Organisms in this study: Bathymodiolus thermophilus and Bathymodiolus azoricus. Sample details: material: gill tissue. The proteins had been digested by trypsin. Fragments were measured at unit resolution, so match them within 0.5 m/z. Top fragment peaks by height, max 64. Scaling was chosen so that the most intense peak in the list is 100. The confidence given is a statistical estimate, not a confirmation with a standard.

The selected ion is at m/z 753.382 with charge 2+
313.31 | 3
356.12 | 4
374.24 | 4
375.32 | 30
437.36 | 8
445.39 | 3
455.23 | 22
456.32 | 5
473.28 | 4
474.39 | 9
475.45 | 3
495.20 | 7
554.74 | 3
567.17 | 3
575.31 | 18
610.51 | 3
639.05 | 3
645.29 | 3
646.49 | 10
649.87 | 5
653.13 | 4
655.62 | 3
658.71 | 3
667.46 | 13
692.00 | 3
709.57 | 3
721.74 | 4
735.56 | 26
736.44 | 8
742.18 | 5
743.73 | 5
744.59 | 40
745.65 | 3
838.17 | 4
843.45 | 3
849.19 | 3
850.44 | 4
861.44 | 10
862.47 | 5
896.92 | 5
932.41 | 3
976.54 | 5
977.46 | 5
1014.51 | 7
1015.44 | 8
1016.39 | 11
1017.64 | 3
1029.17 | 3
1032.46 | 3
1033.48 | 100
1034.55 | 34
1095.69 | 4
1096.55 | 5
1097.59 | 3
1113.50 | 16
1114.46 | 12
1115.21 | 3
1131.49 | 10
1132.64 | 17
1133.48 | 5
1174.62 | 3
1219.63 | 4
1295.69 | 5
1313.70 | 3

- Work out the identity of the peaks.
  375.32: y3, 474.39: y4, 575.31: y5, 646.49: y6, 861.44: y8, 976.54: y9, 1033.48: y10, 1132.64: y11, 1219.63: y12, 667.46: y13++, 374.24: b4, 473.28: b5, 645.29: b7, 1032.46: b11, 1131.49: b12, 1016.39: y10-NH3, 356.12: b4-H2O, 455.23: b5-H2O, 1014.51: b11-H2O, 1015.44: b11-NH3, 1113.50: b12-H2O, 1313.70: b14-H2O, 445.39: a5, 744.59: parent-H2O++, 475.45: y4 isotope, 862.47: y8 isotope, 1034.55: y10 isotope, 1114.46: b12-H2O isotope, 1133.48: y11 isotope

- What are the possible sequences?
  ATNSVGDNTATVSIR (prob. 99%)

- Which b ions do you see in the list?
  b4, b5, b7, b11 and b12.